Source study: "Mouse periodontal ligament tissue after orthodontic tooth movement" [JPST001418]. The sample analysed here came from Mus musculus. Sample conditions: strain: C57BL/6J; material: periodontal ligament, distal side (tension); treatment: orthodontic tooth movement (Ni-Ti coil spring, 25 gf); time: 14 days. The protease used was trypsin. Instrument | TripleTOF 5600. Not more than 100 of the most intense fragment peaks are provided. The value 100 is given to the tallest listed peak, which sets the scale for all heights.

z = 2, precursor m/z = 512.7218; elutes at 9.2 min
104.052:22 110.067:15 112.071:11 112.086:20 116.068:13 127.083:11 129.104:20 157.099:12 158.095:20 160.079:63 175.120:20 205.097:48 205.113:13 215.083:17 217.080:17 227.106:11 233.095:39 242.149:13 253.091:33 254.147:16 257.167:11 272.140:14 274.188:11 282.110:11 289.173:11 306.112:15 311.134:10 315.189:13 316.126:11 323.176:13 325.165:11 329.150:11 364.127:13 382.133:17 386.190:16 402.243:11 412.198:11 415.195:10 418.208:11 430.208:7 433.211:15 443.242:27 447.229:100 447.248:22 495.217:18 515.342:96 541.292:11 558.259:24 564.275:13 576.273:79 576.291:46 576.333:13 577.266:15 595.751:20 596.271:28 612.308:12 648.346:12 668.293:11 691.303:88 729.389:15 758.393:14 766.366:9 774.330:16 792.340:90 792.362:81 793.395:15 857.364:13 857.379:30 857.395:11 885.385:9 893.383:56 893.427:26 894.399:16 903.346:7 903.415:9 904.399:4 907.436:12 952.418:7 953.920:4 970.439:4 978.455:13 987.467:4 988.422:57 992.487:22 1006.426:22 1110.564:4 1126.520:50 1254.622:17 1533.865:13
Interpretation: MTTDEGTGGR, 0.99
PTMs: none | Formula: C38H65N13O18S | Calculated mass: 1023.4291 Da | Intensity explained: 33% | Cleavages seen: 6 of 9 | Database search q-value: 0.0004 | Organism: Mus musculus
Annotation: y5 (447.229); y8 (792.340); y7 (691.303); y6 (576.273); y9 (893.383); a2 (205.097); b2 (233.095); y6-18 (558.259); Imm-M (104.052); Imm-R-17 (112.086); y1-17 (158.095); y1 (175.120); b2-18 (215.083); y8-18 (774.330); y3-17 (272.140); y5-17 (430.208)